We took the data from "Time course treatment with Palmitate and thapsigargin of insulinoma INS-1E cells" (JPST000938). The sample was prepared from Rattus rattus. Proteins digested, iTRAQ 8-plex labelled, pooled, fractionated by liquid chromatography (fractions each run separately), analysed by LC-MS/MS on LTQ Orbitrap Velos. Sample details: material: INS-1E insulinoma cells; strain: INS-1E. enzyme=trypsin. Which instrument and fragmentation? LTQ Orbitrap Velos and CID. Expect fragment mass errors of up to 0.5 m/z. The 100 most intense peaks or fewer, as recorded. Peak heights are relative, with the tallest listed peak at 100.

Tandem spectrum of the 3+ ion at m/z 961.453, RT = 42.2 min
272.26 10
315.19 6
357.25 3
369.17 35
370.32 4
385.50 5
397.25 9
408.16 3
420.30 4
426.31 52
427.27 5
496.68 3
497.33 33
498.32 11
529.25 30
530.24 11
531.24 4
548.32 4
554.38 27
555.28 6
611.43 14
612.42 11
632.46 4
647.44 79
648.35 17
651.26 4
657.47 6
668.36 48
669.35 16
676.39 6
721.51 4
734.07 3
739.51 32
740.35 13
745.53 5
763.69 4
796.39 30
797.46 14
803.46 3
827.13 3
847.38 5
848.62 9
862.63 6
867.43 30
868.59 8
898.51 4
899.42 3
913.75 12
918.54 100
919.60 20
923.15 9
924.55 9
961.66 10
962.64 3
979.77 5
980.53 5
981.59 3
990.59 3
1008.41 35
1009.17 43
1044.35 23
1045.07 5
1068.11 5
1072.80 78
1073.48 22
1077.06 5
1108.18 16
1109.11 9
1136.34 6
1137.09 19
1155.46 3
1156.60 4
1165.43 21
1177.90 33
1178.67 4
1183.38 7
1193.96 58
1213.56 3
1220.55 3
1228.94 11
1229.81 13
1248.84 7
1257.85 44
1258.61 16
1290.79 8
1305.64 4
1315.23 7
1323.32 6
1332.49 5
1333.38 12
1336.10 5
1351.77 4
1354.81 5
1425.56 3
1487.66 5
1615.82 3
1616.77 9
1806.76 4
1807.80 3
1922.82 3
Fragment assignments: 357.25 -> y3-H2O, 369.17 -> b4, 370.32 -> b4 13C, 408.16 -> b5-H2O, 426.31 -> b5, 427.27 -> b5 13C, 497.33 -> b6, 498.32 -> b6 13C, 529.25 -> y5, 530.24 -> y5 13C, 554.38 -> b7, 555.28 -> b7 13C, 611.43 -> b8, 668.36 -> b9, 669.35 -> b9 13C, 676.39 -> y9++, 734.07 -> y10++, 739.51 -> b10 or y18+++, 796.39 -> b11, 797.46 -> b11 13C, 867.43 -> b12, 868.59 -> b12 13C, 924.55 -> b13, 1008.41 -> y15++, 1044.35 -> y16++, 1072.80 -> y17++, 1108.18 -> y18++, 1165.43 -> y20++, 1177.90 -> b22++, 1193.96 -> y21++, 1228.94 -> y22++, 1257.85 -> y23++, 1351.77 -> y9, 1354.81 -> b26++, 1806.76 -> b20, 1807.80 -> b20 13C
Possible sequences:
#1 [+42.0106]-AAALGAGGGAGAGDDDFDQFDK[+304.2054]PGAER (secure)
PTMs: acetylation on the N-terminus and an iTRAQ 8-plex tag on K22 | Chemical formula: C115[13C]7H184N35[15N]O45 | Explained intensity: 54% | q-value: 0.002 | Neutral mass: 2881.337 Da | Order not fixed by the main ion series: A1-L4, D14-F17, Q19-F20, D21-K22, P23-E26